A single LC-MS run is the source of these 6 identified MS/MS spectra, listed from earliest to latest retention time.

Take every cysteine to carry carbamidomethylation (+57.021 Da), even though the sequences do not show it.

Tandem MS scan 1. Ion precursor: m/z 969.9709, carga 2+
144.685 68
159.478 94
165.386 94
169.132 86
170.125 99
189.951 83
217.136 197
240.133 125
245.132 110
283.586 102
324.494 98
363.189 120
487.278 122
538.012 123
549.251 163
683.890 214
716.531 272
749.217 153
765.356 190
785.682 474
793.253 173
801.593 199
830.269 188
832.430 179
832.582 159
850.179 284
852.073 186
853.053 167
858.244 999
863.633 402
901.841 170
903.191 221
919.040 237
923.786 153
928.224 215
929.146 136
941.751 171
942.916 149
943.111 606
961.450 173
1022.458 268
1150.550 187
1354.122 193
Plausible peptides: {"IMSSLEQKEESKGESEK": "90%"}
Explained peaks: {"1022.458": "y9", "217.136": "a2", "1150.550": "y10", "961.450": "prec-NH3++", "549.251": "y5", "363.189": "y3", "245.132": "b2"}

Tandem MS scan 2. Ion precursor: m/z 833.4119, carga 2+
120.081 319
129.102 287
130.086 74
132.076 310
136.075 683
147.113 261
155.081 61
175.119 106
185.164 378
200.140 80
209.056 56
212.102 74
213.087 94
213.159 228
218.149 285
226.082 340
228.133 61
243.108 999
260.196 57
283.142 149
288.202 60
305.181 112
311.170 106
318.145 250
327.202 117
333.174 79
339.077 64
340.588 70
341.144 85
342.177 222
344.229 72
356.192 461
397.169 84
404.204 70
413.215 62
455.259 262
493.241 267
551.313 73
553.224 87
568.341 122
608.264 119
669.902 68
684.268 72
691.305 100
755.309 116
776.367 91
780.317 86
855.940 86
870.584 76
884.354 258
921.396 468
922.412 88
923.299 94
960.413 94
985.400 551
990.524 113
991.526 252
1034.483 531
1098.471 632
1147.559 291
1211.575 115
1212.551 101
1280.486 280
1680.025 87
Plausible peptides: {"VINQLLTEM(ox)DGMSAK": "99%"}
Explained peaks: {"1098.471": "y10", "985.400": "y9", "1034.483": "y10-CH4SO", "921.396": "y9-CH4SO", "356.192": "int. INQ", "185.164": "a2", "1147.559": "y11-CH4SO", "129.102": "y1-H2O", "218.149": "y2", "493.241": "y5", "455.259": "b4", "147.113": "y1", "884.354": "y8", "213.159": "b2", "568.341": "b5", "608.264": "y6", "327.202": "b3", "755.309": "y7", "1211.575": "y11", "305.181": "y3", "691.305": "y7-CH4SO", "200.140": "y2-H2O", "130.086": "y1-NH3", "551.313": "b5-NH3"}
Likely co-fragmented peptide: NQVAM(ox)NPVNTVFDAK/2 at m/z 832.41, with b2 243.108, y3 333.174, b3 342.177, b4 413.215, y9 990.524

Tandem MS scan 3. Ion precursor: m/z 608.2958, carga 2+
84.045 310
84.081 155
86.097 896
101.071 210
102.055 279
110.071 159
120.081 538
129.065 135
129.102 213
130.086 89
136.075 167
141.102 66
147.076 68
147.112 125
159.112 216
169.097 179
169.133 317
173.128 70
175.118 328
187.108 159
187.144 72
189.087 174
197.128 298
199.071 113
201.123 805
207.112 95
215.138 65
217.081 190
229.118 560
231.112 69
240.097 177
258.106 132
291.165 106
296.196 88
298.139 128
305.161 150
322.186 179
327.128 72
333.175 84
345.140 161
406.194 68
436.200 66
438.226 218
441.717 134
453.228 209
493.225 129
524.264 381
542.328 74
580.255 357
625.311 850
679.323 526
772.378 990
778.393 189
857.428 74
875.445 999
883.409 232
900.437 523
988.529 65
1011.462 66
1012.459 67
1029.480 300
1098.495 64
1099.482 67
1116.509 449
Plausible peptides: {"VSEQFTAMFR": "99%"}
Explained peaks: {"772.378": "y6", "625.311": "y5", "120.081": "F immonium", "900.437": "y7", "1116.509": "y9", "524.264": "y4", "175.118": "y1", "84.045": "E-H2O immonium", "1029.480": "y8", "102.055": "E immonium", "883.409": "y7-NH3", "159.112": "a2", "101.071": "Q immonium", "453.228": "y3", "217.081": "int. SE", "169.097": "b2-H2O", "322.186": "y2", "240.097": "int. EQ-H2O", "189.087": "int. SE-CO", "345.140": "int. SEQ", "187.108": "b2", "305.161": "y2-NH3", "441.717": "y7-H2O++", "258.106": "int. EQ", "298.139": "b3-H2O", "199.071": "int. SE-H2O", "327.128": "int. SEQ-H2O", "1012.459": "y8-NH3", "1099.482": "y9-NH3", "436.200": "y3-NH3", "1011.462": "y8-H2O", "1098.495": "y9-H2O"}
Likely co-fragmented peptide: DLLPVVSSDSGK/2 at m/z 608.82, with y1 147.112, b2 229.118, y3 291.165, y4 406.194, y5 493.225, y6 580.255, y7 679.323, y8 778.393, y9 875.445, y10 988.529

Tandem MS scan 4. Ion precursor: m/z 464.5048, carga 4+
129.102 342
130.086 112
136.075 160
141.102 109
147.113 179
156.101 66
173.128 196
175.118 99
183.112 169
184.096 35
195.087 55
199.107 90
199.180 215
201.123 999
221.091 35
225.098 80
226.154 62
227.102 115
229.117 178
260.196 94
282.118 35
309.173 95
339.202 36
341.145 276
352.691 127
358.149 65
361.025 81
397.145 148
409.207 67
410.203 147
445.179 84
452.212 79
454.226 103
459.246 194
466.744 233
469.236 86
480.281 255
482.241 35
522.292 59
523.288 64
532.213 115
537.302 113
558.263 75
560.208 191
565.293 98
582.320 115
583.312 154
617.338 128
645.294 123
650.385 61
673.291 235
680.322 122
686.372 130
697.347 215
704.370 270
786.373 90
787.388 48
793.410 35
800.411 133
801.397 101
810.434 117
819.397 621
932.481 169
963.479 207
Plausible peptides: {"DLKPENLLIDSHGYLK": "99%"}
Explained peaks: {"201.123": "a2", "819.397": "y7", "129.102": "y1-H2O", "341.145": "int. PEN", "704.370": "y6", "480.281": "y4", "466.744": "y8++", "697.347": "b6", "459.246": "b12+++", "147.113": "y1", "229.117": "b2", "932.481": "y8", "136.075": "Y immonium", "583.312": "b5", "397.145": "int. DSHG", "410.203": "y7++", "617.338": "y5", "352.691": "y6++", "680.322": "b6-NH3", "810.434": "b7", "227.102": "int. PE", "130.086": "y1-NH3", "454.226": "int. PENL", "565.293": "b5-H2O", "309.173": "y5++", "260.196": "y2", "199.107": "int. PE-CO", "469.236": "int. KPEN", "445.179": "int. SHGY", "225.098": "int. SH", "358.149": "int. HGY", "523.288": "y9++", "226.154": "int. KP", "195.087": "int. HG", "339.202": "b3-H2O", "282.118": "int. SHG", "793.410": "b7-NH3", "221.091": "int. GY"}

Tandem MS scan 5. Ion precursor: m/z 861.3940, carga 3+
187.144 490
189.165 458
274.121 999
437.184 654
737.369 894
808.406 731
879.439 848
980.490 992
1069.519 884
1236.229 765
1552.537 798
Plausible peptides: {"LCYVALDFEQEM(ox)STAASSSSLEK": "90%"}
Explained peaks: {"274.121": "b2", "980.490": "y10", "737.369": "y7", "879.439": "y9", "808.406": "y8", "437.184": "b3"}

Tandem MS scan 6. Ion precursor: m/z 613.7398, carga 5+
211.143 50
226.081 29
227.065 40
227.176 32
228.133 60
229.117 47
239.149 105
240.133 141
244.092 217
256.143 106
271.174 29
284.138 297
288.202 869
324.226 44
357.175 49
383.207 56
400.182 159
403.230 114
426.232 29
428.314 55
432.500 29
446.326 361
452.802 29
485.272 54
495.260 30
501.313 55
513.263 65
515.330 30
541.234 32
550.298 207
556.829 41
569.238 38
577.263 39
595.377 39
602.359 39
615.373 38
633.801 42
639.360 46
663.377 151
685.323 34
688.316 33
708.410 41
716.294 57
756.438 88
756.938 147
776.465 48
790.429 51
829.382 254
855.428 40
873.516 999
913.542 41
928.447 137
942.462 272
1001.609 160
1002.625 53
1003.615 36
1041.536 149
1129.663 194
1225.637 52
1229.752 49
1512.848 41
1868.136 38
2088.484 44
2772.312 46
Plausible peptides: {"GVQDIVSGEGTHFLIPWVQKPIIFDIR": "90%"}
Explained peaks: {"873.516": "y7", "288.202": "y2", "284.138": "int. PW", "942.462": "b10", "244.092": "int. QD", "550.298": "y4", "1129.663": "y9", "1001.609": "y8", "400.182": "b4", "663.377": "y5", "756.938": "y12++ M+1", "403.230": "y3", "256.143": "int. PW-CO", "756.438": "y12++", "513.263": "b5", "228.133": "int. VQ", "383.207": "int. PWV", "501.313": "y8++", "485.272": "a5", "211.143": "int. IP", "357.175": "int. QDI", "776.465": "y6", "229.117": "int. DI", "639.360": "int. PWVQK", "324.226": "int. LIP", "556.829": "y9-NH3++", "708.410": "y17+++", "227.176": "int. LI", "495.260": "b5-H2O", "271.174": "y2-NH3"}

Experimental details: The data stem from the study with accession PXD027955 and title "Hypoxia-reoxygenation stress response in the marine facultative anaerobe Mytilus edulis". Sampled organism(s): Mytilus edulis. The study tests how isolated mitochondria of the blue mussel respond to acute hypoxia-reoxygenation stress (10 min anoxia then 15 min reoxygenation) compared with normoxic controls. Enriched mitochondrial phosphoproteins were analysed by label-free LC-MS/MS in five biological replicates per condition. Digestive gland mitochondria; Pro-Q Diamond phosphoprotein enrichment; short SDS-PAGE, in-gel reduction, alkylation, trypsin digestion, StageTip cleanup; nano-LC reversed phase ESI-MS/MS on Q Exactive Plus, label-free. Conditions of this sample: material: digestive gland mitochondria; extract: phosphoprotein enrichment; treatment: normoxic control. Peptides were generated by digestion with trypsin.